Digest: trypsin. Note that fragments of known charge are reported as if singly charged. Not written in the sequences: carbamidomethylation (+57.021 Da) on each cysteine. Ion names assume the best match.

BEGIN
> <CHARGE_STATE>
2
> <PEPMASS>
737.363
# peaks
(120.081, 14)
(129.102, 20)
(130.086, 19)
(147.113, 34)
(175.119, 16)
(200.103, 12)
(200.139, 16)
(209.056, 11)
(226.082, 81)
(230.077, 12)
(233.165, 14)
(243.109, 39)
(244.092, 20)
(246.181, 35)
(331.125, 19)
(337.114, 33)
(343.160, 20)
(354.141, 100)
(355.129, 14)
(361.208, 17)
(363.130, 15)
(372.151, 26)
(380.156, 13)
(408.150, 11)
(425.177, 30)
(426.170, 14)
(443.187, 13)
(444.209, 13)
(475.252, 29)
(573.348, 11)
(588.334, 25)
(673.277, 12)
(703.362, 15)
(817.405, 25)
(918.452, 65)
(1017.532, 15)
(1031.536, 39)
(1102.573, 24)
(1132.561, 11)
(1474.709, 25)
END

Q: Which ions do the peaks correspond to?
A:
147.113 y1
246.181 y2
361.208 y3
475.252 y4
588.334 y5
703.362 y6
817.405 y7
918.452 y8
1031.536 y9
1102.573 y10
244.092 b2
372.151 b3
443.187 b4
129.102 y1-H2O
130.086 y1-NH3
226.082 b2-H2O
354.141 b3-H2O
425.177 b4-H2O
200.103 int(QA)
230.077 int(ND)
243.109 int(NQ)
331.125 int(TND)
343.160 int(NDL)
444.209 int(LTND)

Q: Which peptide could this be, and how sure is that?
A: {"ENQALTNDLNDVK": 0.99}

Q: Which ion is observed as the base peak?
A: m/z 354.141 is labelled b3-H2O, which refers to the first 3 residues (ENQ), charge 1+ after loss of water.

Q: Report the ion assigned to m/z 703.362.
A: m/z 703.362 is assigned as y6, that is, the last 6 residues (DLNDVK), charge 1+.

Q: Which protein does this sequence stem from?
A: LOW QUALITY PROTEIN: rootletin-like (LOC118265867, A0A9R0CZM8, Spodoptera frugiperda), residues 1631 to 1643 (other genes whose proteins hold it: 1).